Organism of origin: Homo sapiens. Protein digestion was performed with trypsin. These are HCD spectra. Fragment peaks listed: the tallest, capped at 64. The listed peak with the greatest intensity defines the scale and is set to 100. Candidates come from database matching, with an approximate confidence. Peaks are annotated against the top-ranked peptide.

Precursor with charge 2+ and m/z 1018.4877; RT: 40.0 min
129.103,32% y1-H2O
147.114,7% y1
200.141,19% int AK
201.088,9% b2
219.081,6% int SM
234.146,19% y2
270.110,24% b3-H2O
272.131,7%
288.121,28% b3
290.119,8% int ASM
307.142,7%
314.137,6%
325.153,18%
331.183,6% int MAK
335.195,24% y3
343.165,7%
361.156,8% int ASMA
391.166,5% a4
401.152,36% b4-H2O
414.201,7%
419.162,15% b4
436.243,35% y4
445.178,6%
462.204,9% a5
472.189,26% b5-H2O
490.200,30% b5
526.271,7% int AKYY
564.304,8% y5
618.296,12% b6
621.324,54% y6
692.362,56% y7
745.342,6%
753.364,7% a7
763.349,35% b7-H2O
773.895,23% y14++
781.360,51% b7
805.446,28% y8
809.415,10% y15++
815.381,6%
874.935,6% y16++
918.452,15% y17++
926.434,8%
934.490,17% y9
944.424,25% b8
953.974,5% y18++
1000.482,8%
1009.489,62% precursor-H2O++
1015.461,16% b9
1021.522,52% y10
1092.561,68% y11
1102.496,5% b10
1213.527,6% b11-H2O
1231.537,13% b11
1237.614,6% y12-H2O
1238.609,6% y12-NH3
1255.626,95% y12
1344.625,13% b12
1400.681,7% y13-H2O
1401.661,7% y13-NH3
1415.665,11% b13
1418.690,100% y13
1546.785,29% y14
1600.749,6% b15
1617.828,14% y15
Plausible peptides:
1) EASMAKYYASEIAGQTTSK (confidence 99%)
Calculated mass: 2034.9568 Da | Precursor mass error: +2.0 ppm